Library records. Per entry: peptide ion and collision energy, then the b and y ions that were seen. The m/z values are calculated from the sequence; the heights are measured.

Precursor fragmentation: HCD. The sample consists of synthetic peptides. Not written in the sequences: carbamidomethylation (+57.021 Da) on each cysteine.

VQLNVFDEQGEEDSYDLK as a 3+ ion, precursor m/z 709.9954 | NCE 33
mz[147.113]=54 = y1
mz[228.134]=100 = b2
mz[260.197]=50 = y2
mz[341.218]=19 = b3
mz[375.224]=19 = y3
mz[455.261]=41 = b4
mz[538.287]=17 = y4
mz[554.330]=44 = b5
mz[625.319]=38 = y5
mz[701.398]=10 = b6
mz[740.346]=30 = y6
mz[816.425]=10 = b7
mz[869.389]=51 = y7
mz[998.431]=12 = y8
mz[1055.453]=78 = y9

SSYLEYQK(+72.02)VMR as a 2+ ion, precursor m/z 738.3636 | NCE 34
mz[175.071]=5 = b2
mz[175.119]=27 = y1
mz[306.159]=17 = y2
mz[338.135]=20 = b3
mz[405.228]=14 = y3
mz[448.737]=1 = y6^2
mz[451.219]=5 = b4
mz[580.261]=3 = b5
mz[605.344]=21 = y4
mz[733.403]=33 = y5
mz[896.466]=87 = y6
mz[1025.508]=100 = y7
mz[1138.593]=48 = y8
mz[1301.656]=10 = y9

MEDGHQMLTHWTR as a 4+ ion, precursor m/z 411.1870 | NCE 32
mz[261.090]=8 = b2
mz[276.167]=29 = y2
mz[300.156]=73 = y4^2
mz[350.680]=23 = y5^2
mz[376.117]=1 = b3
mz[403.870]=26 = y9^3
mz[407.222]=8 = y6^2
mz[422.877]=34 = y10^3
mz[461.219]=59 = y11^3
mz[462.246]=100 = y3
mz[472.742]=12 = y7^2
mz[504.233]=17 = y12^3
mz[536.771]=14 = y8^2
mz[570.198]=3 = b5
mz[599.305]=38 = y4
mz[605.301]=5 = y9^2
mz[633.812]=16 = y10^2
mz[691.325]=10 = y11^2
mz[698.256]=4 = b6
mz[700.353]=18 = y5
mz[734.311]=1 = b12^2
mz[813.437]=8 = y6
mz[829.297]=1 = b7
mz[942.381]=3 = b8
mz[944.477]=1 = y7

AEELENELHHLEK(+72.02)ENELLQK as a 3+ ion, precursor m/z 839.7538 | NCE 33
mz[147.113]=34 = y1
mz[201.087]=100 = b2
mz[275.171]=34 = y2
mz[330.130]=52 = b3
mz[388.255]=22 = y3
mz[795.418]=18 = y12^2
mz[1038.024]=17 = y16^2
mz[1094.566]=22 = y17^2
mz[1159.087]=29 = y18^2
mz[1452.769]=28 = y11